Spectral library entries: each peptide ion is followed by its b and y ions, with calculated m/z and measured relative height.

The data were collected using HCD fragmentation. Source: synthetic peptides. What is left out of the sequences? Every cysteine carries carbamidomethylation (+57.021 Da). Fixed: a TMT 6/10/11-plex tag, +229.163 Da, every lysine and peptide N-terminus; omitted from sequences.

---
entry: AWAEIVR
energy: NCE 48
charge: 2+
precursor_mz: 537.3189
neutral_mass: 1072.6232
masses: [175.119,274.187,301.207,387.271,487.287,516.314,558.324,587.351,687.366,773.430,800.450]
heights: [1000,120,600,190,410,30,500,70,520,40,30]
assignment: ["y(1)","y(2)","b(1)","y(3)","b(2)","y(4)","b(3)","y(5)","b(4)","y(6)","b(5)"]

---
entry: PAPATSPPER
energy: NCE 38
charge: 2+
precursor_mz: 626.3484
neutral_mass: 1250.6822
masses: [175.119,327.223,398.260,401.214,427.722,495.313,498.267,566.350,585.299,667.398,686.347,754.430,757.384,854.437,925.474,1077.578]
heights: [880,60,1000,30,20,20,380,180,110,250,90,600,50,910,180,230]
assignment: ["y(1)","b(1)","b(2)","y(3)","y(8)^2","b(3)","y(4)","b(4)","y(5)","b(5)","y(6)","b(6)","y(7)","y(8)","y(9)","b(9)"]

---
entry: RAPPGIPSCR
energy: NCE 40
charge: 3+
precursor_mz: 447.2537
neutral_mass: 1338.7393
masses: [175.119,193.639,229.158,260.121,277.684,326.211,335.150,354.721,386.271,393.700,411.263,422.182,442.226,457.308,459.790,503.306,519.234,583.321,632.318,651.414,689.340,708.435,786.393,821.519,883.445,954.483]
heights: [330,400,40,160,130,120,90,450,170,20,170,360,40,60,40,40,1000,20,40,20,150,310,190,70,90,40]
assignment: ["y(1)","b(1)^2","b(2)^2","y(4)^2","b(3)^2","b(4)^2","y(2)","b(5)^2","b(1)","y(7)^2","b(6)^2","y(3)","y(8)^2","b(2)","b(7)^2","b(8)^2","y(4)","b(9)^2","y(5)","b(4)","y(6)","b(5)","y(7)","b(6)","y(8)","y(9)"]

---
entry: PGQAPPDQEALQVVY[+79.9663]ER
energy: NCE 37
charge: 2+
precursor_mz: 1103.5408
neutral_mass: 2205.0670
masses: [175.119,304.162,384.244,512.303,547.191,583.340,646.260,680.393,745.328,812.374,892.473,986.471,1020.531,1057.508,1149.574,1186.550,1220.611,1314.609,1333.695,1429.636,1461.754,1623.741,1694.779]
heights: [230,50,180,1000,110,930,100,100,120,120,240,70,40,160,80,30,60,40,60,70,60,150,30]
assignment: ["y(1)","y(2)","b(2)","b(3)","y(3)","b(4)","y(4)","b(5)","y(5)","y(13)^2","b(7)","y(7)","b(8)","y(8)","b(9)","y(9)","b(10)","y(10)","b(11)","y(11)","b(12)","y(13)","y(14)"]

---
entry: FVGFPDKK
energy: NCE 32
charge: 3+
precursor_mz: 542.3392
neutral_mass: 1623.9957
masses: [367.270,376.276,377.239,473.310,476.307,533.328,546.845,575.355,624.889,680.397,892.477,945.613,1149.703]
heights: [1000,50,240,290,160,100,60,360,410,150,360,110,40]
assignment: ["y(2)^2","y(1)","b(1)","y(4)^2","b(2)","b(3)","y(5)^2","y(6)^2","y(7)^2","b(4)","b(6)","y(4)","y(6)"]

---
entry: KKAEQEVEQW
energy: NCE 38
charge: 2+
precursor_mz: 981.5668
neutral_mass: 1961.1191
masses: [205.097,333.156,587.428,636.916,701.437,750.971,815.493,879.522,944.686,1015.723,1144.766,1272.824,1375.706,1401.867,1500.935,1629.978]
heights: [90,30,110,250,1000,290,520,210,30,20,30,30,10,40,20,20]
assignment: ["y(1)","y(2)","b(1)","b(5)^2","b(6)^2","b(7)^2","b(8)^2","b(9)^2","b(2)","b(3)","b(4)","b(5)","y(9)","b(6)","b(7)","b(8)"]

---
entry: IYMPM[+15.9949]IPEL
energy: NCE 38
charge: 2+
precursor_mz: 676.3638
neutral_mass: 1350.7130
masses: [132.102,261.145,343.254,358.197,471.281,506.318,637.358,734.411,881.446,994.530]
heights: [10,70,200,560,20,460,1000,80,340,60]
assignment: ["y(1)","y(2)","b(1)","y(3)","y(4)","b(2)","b(3)","b(4)","b(5)","b(6)"]

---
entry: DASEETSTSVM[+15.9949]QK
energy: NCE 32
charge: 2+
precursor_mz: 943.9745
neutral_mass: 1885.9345
masses: [345.197,376.276,416.234,503.266,504.334,632.309,651.370,761.352,837.470,862.399,938.518,949.431,1025.550,1050.479,1126.598,1137.511,1236.579,1255.640,1384.683,1471.715,1542.752]
heights: [1000,875,625,375,625,750,375,1000,250,500,125,375,250,375,250,375,375,125,125,125,125]
assignment: ["b(1)","y(1)","b(2)","b(3)","y(2)","b(4)","y(3)","b(5)","y(5)","b(6)","y(6)","b(7)","y(7)","b(8)","y(8)","b(9)","b(10)","y(9)","y(10)","y(11)","y(12)"]

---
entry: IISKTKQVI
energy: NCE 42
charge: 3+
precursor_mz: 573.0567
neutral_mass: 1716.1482
masses: [132.102,231.170,343.254,450.818,456.338,501.342,543.370,587.900,631.416,679.971,687.958,716.487,744.000,817.534,900.628,1174.792,1261.824]
heights: [70,200,1000,130,380,90,140,140,350,60,530,330,50,180,30,80,30]
assignment: ["y(1)","y(2)","b(1)","b(4)^2","b(2)","b(5)^2","b(3)","y(6)^2","y(7)^2","b(6)^2","y(8)^2","y(4)","b(7)^2","y(5)","b(4)","y(6)","y(7)"]

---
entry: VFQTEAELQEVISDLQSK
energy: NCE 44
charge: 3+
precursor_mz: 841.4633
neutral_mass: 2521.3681
masses: [329.239,376.276,453.758,463.308,476.307,591.366,604.366,704.450,705.413,819.477,834.456,905.493,906.509,1019.593,1034.536,1147.620,1275.678]
heights: [300,610,40,580,260,300,390,220,230,120,690,460,480,170,1000,170,40]
assignment: ["b(1)","y(1)","y(6)^2","y(2)","b(2)","y(3)","b(3)","y(4)","b(4)","y(5)","b(5)","b(6)","y(6)","y(7)","b(7)","b(8)","b(9)"]

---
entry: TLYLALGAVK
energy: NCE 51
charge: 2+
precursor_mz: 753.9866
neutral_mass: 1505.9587
masses: [331.218,376.276,444.302,475.344,546.381,603.403,607.365,720.449,791.486,961.592]
heights: [1000,250,660,90,40,70,530,150,100,20]
assignment: ["b(1)","y(1)","b(2)","y(2)","y(3)","y(4)","b(3)","b(4)","b(5)","b(7)"]

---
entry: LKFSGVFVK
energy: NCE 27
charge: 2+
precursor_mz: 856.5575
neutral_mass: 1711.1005
masses: [343.254,376.276,475.344,619.389,622.413,668.923,685.434,700.512,778.502,865.534,934.613,1012.603,1090.703,1237.771,1336.839,1369.861]
heights: [160,1000,290,140,430,350,330,330,330,290,150,240,180,280,490,130]
assignment: ["b(1)","y(1)","y(2)","b(7)^2","y(3)","b(8)^2","y(8)^2","b(2)","y(5)","y(6)","b(4)","y(7)","b(6)","b(7)","b(8)","y(8)"]

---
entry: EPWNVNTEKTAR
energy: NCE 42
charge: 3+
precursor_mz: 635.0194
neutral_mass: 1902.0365
masses: [175.119,246.156,347.204,352.734,359.213,417.256,456.266,467.780,524.801,574.335,631.357,642.345,704.462,724.396,756.388,772.923,778.927,829.451,833.504,855.456,864.970,934.552,969.499,1048.595,1147.663,1199.589,1261.706,1447.786]
heights: [380,80,60,110,1000,30,200,40,40,60,70,190,60,100,310,480,30,30,40,70,60,50,30,110,40,20,80,20]
assignment: ["y(1)","y(2)","y(3)","y(4)^2","b(1)","y(5)^2","b(2)","y(6)^2","y(7)^2","y(8)^2","y(9)^2","b(3)","y(4)","y(10)^2","b(4)","y(11)^2","b(9)^2","b(10)^2","y(5)","b(5)","b(11)^2","y(6)","b(6)","y(7)","y(8)","b(8)","y(9)","y(10)"]